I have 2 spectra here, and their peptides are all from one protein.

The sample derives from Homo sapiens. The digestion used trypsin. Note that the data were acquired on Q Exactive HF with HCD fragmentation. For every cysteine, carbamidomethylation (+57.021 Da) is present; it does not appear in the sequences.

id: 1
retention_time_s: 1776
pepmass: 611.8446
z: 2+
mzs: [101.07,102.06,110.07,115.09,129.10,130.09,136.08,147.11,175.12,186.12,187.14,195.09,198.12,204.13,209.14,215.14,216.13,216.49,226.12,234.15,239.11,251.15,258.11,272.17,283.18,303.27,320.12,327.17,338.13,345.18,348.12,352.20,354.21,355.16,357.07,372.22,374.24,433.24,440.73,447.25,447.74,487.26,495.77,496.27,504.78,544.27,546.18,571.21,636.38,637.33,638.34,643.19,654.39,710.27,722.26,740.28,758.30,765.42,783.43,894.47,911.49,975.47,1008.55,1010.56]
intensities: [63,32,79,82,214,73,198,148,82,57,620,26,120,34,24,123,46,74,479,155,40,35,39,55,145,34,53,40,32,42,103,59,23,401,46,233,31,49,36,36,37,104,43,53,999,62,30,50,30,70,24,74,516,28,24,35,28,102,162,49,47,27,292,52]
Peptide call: TLPQEPGKPQK
Chance of being right: 99%
Identified fragments:
mz,ion
504.78,y9^2
187.14,a2
654.39,y6
226.12,int PQ
355.16,int PQE
1008.55,y9
372.22,y3
129.10,y1-H2O
783.43,y7
147.11,y1
283.18,int PGK
215.14,b2
198.12,int PQ-CO
765.42,y7-H2O
130.09,y1-NH3
637.33,int PQEPGK
101.07,imm. Q
186.12,int GK
496.27,y9-H2O^2 iso1
894.47,y8-NH3
911.49,y8
495.77,y9-H2O^2
258.11,int QE
447.74,y8-NH3^2
447.25,y8-H2O^2
102.06,imm. E
354.21,y3-H2O

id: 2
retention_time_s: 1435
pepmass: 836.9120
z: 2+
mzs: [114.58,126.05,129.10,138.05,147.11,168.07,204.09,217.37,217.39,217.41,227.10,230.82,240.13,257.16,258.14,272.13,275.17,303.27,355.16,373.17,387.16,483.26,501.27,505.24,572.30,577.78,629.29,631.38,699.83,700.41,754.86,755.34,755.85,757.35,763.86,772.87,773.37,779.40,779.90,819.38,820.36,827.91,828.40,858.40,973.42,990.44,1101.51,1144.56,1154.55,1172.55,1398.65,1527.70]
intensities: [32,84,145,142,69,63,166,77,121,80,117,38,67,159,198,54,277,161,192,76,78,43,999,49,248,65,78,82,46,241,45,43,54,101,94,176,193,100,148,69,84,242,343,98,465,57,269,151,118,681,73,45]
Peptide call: DRDLEQTDKAPEQK
Chance of being right: 99%
Identified fragments:
mz,ion
501.27,y4
1172.55,b10
973.42,b8
828.40,precursor-NH3^2
275.17,y2
1101.51,b9
572.30,y5
827.91,precursor-H2O^2
700.41,y6
258.14,y2-NH3
355.16,int PEQ
257.16,y2-H2O
1144.56,a10
779.90,y13^2 iso1
129.10,y1-H2O
1154.55,b10-H2O
227.10,int PE
757.35,b6
779.40,y13^2
858.40,b7
763.86,b13^2
387.16,b3
629.29,b5
1398.65,b12
147.11,y1
577.78,b10-H2O^2
755.85,b13-NH3^2 iso1
272.13,b2
699.83,b12^2
754.86,b13-H2O^2
755.34,b13-NH3^2
483.26,y4-H2O

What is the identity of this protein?
Microtubule-associated protein 1A (MAP1A, P78559).